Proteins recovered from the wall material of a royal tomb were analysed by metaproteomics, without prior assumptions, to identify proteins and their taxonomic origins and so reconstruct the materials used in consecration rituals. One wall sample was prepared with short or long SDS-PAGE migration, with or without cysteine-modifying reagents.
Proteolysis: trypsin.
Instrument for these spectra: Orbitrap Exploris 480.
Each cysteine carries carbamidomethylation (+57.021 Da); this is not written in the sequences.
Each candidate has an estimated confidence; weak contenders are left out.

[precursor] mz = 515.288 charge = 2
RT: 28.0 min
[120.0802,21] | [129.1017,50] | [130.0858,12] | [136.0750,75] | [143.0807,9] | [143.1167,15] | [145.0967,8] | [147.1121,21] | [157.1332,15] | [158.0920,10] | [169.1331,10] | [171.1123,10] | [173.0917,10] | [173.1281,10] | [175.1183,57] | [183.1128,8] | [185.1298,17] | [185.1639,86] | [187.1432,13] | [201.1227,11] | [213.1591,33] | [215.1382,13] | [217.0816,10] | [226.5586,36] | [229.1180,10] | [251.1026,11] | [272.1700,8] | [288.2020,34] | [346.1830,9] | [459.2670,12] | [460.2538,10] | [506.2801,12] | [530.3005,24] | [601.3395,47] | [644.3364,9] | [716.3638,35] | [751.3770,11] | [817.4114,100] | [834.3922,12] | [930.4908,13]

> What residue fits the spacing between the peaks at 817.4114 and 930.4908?
The separation is 113.0794, consistent with leucine or isoleucine (L/I) at residue mass 113.0841.

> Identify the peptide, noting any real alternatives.
VLTDAAINGR
Probability: 99%
Other possibilities: nothing close

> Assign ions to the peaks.
143.0807: AA internal | 157.1332: AI-CO internal | 158.0920: y_1-NH3 | 175.1183: y_1 | 185.1298: AI internal | 185.1639: a_2 | 187.1432: LT-CO internal | 213.1591: b_2 | 215.1382: LT internal | 217.0816: TD internal | 346.1830: y_3 | 459.2670: y_4 | 506.2801: precursor-H2O++ | 530.3005: y_5 | 601.3395: y_6 | 716.3638: y_7 | 817.4114: y_8 | 930.4908: y_9

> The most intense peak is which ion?
The peak at m/z 817.4114 is y_8: the last 8 residues (TDAAINGR), charge 1+.

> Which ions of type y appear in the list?
y1, y3, y4, y5, y6, y7, y8 and y9.

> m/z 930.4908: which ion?
That peak, m/z 930.4908, is y_9: the last 9 residues (LTDAAINGR), charge 1+.